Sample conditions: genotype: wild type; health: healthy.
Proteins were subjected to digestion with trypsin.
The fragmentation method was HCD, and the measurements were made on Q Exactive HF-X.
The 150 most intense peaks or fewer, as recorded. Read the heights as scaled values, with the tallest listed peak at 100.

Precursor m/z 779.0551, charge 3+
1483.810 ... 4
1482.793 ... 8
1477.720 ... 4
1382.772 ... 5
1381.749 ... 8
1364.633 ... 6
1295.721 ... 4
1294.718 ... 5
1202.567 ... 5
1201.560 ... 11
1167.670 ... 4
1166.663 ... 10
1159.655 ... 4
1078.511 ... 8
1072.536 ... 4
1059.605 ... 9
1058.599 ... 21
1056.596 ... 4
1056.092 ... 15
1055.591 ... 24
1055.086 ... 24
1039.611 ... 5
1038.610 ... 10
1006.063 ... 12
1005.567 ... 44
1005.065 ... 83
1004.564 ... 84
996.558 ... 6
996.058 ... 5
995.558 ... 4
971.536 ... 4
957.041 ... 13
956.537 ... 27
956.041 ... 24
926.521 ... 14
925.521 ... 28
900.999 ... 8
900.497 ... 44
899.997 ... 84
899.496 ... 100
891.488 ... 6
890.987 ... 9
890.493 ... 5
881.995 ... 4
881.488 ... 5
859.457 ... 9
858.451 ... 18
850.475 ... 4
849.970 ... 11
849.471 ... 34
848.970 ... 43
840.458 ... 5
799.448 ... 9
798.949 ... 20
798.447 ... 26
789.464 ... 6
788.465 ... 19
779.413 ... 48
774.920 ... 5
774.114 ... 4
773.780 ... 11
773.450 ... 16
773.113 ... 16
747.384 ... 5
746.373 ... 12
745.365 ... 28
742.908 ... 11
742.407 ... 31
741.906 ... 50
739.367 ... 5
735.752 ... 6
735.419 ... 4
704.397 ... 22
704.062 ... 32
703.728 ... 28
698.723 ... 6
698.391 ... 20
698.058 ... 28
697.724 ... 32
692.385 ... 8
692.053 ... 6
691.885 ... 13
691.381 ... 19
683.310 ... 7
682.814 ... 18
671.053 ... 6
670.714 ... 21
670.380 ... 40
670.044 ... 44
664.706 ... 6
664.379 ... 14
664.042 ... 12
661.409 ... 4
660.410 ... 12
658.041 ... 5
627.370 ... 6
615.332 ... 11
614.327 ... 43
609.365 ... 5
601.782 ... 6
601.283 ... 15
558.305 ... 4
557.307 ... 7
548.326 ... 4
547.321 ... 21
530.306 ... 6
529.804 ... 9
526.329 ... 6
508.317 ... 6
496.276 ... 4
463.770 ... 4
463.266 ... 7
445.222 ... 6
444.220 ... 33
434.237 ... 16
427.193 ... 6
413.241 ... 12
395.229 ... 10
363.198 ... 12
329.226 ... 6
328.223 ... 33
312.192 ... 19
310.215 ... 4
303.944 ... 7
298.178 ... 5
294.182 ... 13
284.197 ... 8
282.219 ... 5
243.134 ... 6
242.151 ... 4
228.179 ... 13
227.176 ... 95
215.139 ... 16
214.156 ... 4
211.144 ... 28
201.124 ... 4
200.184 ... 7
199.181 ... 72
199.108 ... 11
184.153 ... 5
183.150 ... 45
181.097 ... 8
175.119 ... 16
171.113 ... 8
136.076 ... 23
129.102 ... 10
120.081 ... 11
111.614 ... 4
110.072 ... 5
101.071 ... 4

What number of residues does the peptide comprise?
It contains 21 residues.

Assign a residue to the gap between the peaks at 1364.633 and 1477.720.
The spacing of 113.087 matches leucine or isoleucine (L/I), whose residue mass is 113.084.

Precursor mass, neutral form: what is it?
Evaluating 3 × (m/z − 1.00728) gives 2334.143 Da.

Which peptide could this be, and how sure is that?
ASFNNPDRAVEYLLMGIPGDR, probability 99%

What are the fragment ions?
175.119 -> y(1), 444.220 -> y(4), 557.307 -> y(5), 614.327 -> y(6), 745.365 -> y(7), 858.451 -> y(8), 971.536 -> y(9), 1072.536 -> b(10), 1201.560 -> b(11), 601.283 -> b(11)²⁺, 1364.633 -> b(12), 682.814 -> b(12)²⁺, 1477.720 -> b(13), 739.367 -> b(13)²⁺, 427.193 -> y(4)-NH3, 120.081 -> imm F, 136.076 -> imm Y, 445.222 -> y(4) isotope, 558.305 -> y(5) isotope, 601.782 -> b(11)²⁺ isotope, 615.332 -> y(6) isotope, 683.310 -> b(12)²⁺ isotope, 746.373 -> y(7) isotope, 859.457 -> y(8) isotope, 1202.567 -> b(11) isotope
Looks chimeric with: LLTPITTLTSQQIHQILASTR, charge 3, m/z 779.11; its peaks: 227.176 -> b(2), 328.223 -> b(3), 363.198 -> y(3), 434.237 -> y(4), 547.321 -> y(5), 788.465 -> y(7), 925.521 -> y(8), 1038.610 -> y(9), 1166.663 -> y(10), 1294.718 -> y(11), 1381.749 -> y(12)